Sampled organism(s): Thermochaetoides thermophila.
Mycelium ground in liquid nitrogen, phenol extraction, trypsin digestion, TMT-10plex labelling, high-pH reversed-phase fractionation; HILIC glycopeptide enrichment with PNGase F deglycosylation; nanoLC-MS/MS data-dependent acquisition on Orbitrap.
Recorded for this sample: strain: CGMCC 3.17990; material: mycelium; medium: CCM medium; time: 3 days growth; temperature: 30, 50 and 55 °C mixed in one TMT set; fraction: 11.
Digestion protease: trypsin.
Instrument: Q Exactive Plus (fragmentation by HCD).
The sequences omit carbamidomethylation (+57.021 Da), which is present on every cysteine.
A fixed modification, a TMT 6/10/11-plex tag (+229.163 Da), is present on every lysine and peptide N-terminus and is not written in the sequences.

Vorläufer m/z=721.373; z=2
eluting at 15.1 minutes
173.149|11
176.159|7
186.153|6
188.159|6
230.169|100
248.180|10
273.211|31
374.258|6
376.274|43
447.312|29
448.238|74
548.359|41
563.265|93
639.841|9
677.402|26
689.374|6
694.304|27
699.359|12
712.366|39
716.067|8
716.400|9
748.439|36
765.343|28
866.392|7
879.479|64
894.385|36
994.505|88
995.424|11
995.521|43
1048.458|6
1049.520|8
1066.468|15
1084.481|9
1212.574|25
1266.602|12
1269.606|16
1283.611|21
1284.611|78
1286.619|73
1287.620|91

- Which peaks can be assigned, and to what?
  230.169 = tag ion | 376.274 = y1 | 447.312 = y2 | 448.238 = b1 | 548.359 = y3 | 563.265 = b2 | 677.402 = y4 | 694.304 = b3 | 712.366 = p-H2O++ | 748.439 = y5 | 765.343 = b4 | 866.392 = a5 | 879.479 = y6 | 894.385 = b5 | 994.505 = y7 | 995.424 = b6 | 1048.458 = b7-H2O | 1066.468 = b7

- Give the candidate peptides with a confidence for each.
    W[+31.9898]DMAETAK: 0.90